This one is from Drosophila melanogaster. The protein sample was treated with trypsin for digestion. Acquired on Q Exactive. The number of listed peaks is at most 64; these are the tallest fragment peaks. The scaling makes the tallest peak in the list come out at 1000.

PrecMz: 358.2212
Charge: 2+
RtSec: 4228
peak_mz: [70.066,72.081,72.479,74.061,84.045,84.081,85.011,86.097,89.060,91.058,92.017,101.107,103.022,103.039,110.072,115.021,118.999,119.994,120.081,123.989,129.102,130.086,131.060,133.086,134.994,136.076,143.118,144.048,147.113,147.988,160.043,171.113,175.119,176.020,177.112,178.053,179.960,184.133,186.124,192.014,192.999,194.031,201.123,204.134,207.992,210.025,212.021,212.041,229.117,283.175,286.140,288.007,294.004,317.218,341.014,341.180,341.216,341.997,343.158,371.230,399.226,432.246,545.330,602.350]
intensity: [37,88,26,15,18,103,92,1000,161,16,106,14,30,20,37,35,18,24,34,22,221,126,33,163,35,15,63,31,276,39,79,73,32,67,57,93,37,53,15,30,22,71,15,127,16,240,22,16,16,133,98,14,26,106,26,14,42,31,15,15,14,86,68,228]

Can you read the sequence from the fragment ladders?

Converting the precursor at m/z 358.2212 (2+) to neutral mass gives 714.428 Da.

y series (read from the C-terminus; start 19.018, water plus a proton):
y1 147.113: +128.095 = K
y2 204.134: +57.021 = G
y3 317.218: +113.084 = L/I
y4 432.246: +115.028 = D
y5 545.330: +113.084 = L/I
y6 602.350: +57.020 = G
Delta mass, final y ion to intact peptide (MH+): 113.09 = L/I

b ladder from the N-terminus, baseline proton = 1.007:
b2 171.113: +170.106 = perhaps A + V, or G + L/I (order unknown)
b4 399.226: +228.113 = perhaps D + L/I, or E + V, or M + P (order unknown)
Whole peptide (MH+, less water) minus the last b ion: 298.20 = an unassigned stretch

So the match is LGIDLGK, and its mass works out to 714.428 Da. The masses do not tell L from I, so that choice is not read from the ladders.

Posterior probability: 99%
Annotated peaks: 84.081 = imm. K-NH3, 86.097 = imm. L/I, 101.107 = imm. K, 129.102 = y1-H2O, 130.086 = y1-NH3, 143.118 = a2, 147.113 = y1, 171.113 = b2, 186.124 = y2-H2O, 201.123 = ID-CO internal, 204.134 = y2, 229.117 = ID internal, 286.140 = GID internal, 317.218 = y3, 371.230 = a4, 399.226 = b4, 432.246 = y4, 545.330 = y5, 602.350 = y6